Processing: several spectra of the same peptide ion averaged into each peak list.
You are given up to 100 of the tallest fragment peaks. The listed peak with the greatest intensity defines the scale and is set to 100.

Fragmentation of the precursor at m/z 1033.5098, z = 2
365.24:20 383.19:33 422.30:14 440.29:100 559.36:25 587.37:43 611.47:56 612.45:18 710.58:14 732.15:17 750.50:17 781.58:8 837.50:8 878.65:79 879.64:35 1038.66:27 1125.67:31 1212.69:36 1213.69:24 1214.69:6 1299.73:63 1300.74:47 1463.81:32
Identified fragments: {"y5": 611.47, "y6": 710.58, "y7": 781.58, "y8": 878.65, "y9": 1038.66, "y10": 1125.67, "y11": 1212.69, "y12": 1299.73, "y13(2+)": 732.15, "b4-NH3": 383.19, "b5-NH3": 440.29, "b6-NH3": 587.37, "b7-NH3": 750.50, "b8-NH3": 837.50, "y5+i": 612.45, "y8+i": 879.64, "y11+i": 1213.69, "y12+i": 1300.74}
Match: QLSAGFYSSSC[Carbamidomethyl]PAVHSIVR
Chance of being right: 0.99
Close rivals: nothing close
Mods: carbamidomethylation on C11 | Share of listed intensity explained: 87% | Bond coverage: 9 of 18 | Order not fixed by the main ion series: Q1-F6, H15-R19

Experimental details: The sample was obtained from Zea mays. Fragmentation mode: HCD. Fragment masses are of low resolution, good to about 0.5 m/z.